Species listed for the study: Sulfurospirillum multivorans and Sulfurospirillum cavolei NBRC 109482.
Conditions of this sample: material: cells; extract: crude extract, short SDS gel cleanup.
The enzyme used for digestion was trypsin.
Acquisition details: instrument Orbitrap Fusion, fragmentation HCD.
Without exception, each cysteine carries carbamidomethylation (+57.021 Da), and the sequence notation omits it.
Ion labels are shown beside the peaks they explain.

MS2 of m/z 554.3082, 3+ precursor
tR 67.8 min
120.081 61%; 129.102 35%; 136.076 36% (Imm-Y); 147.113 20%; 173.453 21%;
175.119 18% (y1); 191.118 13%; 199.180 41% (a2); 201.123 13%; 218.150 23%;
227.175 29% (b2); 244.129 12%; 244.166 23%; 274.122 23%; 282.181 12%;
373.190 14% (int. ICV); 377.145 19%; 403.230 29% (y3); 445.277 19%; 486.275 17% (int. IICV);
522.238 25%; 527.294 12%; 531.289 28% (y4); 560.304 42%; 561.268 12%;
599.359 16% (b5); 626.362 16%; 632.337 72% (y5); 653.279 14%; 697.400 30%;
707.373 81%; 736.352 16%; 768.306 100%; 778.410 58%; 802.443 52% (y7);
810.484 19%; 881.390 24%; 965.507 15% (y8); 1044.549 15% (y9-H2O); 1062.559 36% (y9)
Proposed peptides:
* IIICVPYGLTQVER, 99%
Formula: C75H125N19O21S
Matched intensity: 36%
Bonds covered: 8 of 13
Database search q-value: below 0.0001
Protein match: Cell shape-determining protein MreB (mreB1, A0AA86DYD0)
Residues whose order the peaks leave open: I3-V5, G8-L9, V12-E13
Likely co-fragmented peptide: KDFMMDIAFDNIAK, 3+, precursor 553.60. Ions: 147.113 -> y1; 218.150 -> y2; 244.129 -> b2; 445.277 -> y4; 522.238 -> b4; 560.304 -> y5; 653.279 -> b5; 707.373 -> y6; 768.306 -> b6; 778.410 -> y7; 881.390 -> b7